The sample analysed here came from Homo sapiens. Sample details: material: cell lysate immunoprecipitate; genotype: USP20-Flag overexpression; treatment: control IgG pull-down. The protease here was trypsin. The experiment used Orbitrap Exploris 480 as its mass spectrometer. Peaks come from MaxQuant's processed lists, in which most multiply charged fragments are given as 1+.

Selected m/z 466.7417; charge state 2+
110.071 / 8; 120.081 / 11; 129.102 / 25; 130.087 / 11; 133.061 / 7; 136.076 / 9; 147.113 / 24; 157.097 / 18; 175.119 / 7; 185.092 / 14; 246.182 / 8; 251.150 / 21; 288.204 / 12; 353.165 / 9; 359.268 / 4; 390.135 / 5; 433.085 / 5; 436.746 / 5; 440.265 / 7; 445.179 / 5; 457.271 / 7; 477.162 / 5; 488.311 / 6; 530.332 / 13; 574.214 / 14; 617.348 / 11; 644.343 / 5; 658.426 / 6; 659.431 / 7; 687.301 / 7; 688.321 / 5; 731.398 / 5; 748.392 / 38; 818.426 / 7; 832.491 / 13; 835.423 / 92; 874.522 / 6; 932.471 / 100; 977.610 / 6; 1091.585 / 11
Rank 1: PSMEEIVK
Match confidence: high, 99%
Modified residues: none; Monoisotopic mass: 931.4685 Da; Precursor error: +0.4 ppm; Matched intensity: 67%; Cleavages seen: 7 of 7; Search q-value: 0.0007; Protein's organism: Homo sapiens
Fragment matches: y1 = 147.11; y2 = 246.18; y3 = 359.27; y4 = 488.31; y5 = 617.35; y6 = 748.39; y7 = 835.42; b2 = 185.09; b4 = 445.18; b5 = 574.21; b6 = 687.30; y1-18 = 129.10; y1-17 = 130.09; a2 = 157.10; parent = 932.47; int(MEE) = 390.14; int(SMEE) = 477.16